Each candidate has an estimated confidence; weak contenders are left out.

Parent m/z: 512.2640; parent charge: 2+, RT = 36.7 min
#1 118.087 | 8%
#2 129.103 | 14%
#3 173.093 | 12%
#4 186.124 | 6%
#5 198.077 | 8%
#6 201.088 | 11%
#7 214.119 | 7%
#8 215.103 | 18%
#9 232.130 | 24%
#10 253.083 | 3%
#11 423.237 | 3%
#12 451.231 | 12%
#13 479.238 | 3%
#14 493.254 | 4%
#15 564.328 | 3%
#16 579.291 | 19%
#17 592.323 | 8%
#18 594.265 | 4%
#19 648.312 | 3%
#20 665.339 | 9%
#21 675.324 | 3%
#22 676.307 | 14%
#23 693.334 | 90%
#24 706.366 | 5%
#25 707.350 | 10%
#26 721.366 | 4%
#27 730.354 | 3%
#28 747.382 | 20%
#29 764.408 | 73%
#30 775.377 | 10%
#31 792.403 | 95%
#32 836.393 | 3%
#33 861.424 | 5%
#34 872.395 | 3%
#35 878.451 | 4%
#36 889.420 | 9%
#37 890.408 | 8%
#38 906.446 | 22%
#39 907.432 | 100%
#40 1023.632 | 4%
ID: AELHQNVNV, 99%
Modifications: none
Chemical formula: C43H70N14O15
Calculated mass: 1022.5145 Da
Explained intensity: 68%
Bonds covered: 6 of 8
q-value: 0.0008
Species: Homo sapiens
Neutral mass: 1022.513 Da
Annotated peaks: b7 at 792.403, b6 at 693.334, a7 at 764.408, y2 at 232.130, b8 at 906.446, b5 at 579.291, y2-17 at 215.103, b6-17 at 676.307, a2 at 173.093, b4 at 451.231, b2 at 201.088, b7-17 at 775.377, a6 at 665.339, b8-17 at 889.420, y1 at 118.087, y2-18 at 214.119, internal-LHQN at 493.254, a8 at 878.451, internal-HQNV at 479.238, b6-18 at 675.324, a4 at 423.237

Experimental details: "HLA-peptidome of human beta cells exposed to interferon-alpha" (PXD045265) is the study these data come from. The sample material stems from Homo sapiens. Recorded for this sample: strain: ECN90 beta-cell line; material: pancreatic beta cells; treatment: interferon-alpha; fraction: even HPLC fractions pool. The analysis was done without digesting the sample with a protease. Mass spectrometer used: Q Exactive HF.